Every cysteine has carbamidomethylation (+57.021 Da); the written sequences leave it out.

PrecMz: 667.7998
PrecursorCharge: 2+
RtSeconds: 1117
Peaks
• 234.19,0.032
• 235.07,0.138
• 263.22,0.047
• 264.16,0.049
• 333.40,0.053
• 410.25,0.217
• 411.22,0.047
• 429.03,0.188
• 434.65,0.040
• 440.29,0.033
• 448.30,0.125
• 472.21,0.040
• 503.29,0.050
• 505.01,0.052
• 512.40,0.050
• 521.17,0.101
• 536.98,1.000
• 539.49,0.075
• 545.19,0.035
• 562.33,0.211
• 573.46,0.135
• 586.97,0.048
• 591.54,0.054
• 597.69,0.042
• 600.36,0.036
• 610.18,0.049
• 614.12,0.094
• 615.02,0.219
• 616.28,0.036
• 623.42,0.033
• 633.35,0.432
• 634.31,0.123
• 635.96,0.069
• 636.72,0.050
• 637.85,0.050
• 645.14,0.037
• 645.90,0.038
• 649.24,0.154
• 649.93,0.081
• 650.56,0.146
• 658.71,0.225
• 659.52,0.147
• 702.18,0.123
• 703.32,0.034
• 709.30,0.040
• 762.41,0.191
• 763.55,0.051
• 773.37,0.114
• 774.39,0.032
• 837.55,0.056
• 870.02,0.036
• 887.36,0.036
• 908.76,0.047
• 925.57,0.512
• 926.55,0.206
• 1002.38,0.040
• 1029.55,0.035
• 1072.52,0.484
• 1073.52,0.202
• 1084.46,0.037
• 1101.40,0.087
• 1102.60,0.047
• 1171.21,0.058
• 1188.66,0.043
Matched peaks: 234.19 is y2, 333.40 is y3, 448.30 is y4, 562.33 is y5, 633.35 is y6, 762.41 is y7, 925.57 is y8, 1072.52 is y9, 536.98 is y9 2+, 263.22 is b2, 410.25 is b3, 573.46 is b4, 702.18 is b5, 773.37 is b6, 887.36 is b7, 1002.38 is b8, 1101.40 is b9, 1188.66 is b10, 616.28 is y6-NH3, 1084.46 is b9-NH3, 235.07 is a2, 658.71 is parent-H2O 2+, 411.22 is b3 isotope, 634.31 is y6 isotope, 703.32 is b5 isotope, 763.55 is y7 isotope, 774.39 is b6 isotope, 926.55 is y8 isotope, 1073.52 is y9 isotope
Rank 1: YVM(ox)YEANDVSK
Posterior probability: 0.99
Also possible: nothing close
Error: -0.7 ppm
Intensity explained: 68%
Cleavage: one end was not made by the enzyme

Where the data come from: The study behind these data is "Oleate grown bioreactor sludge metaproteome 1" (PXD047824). Experimental condition: organism: bioreactor sludge microbial community; material: anaerobic bioreactor sludge; treatment: oleate (C18:1); medium: oleate; extract: SDS-PAGE gel fraction, trypsin digest; method: nanoLC-MS/MS, LTQ-Orbitrap. The proteins were cleaved with trypsin. Fragmentation = CID. Fragment m/z values are accurate only to about 0.5.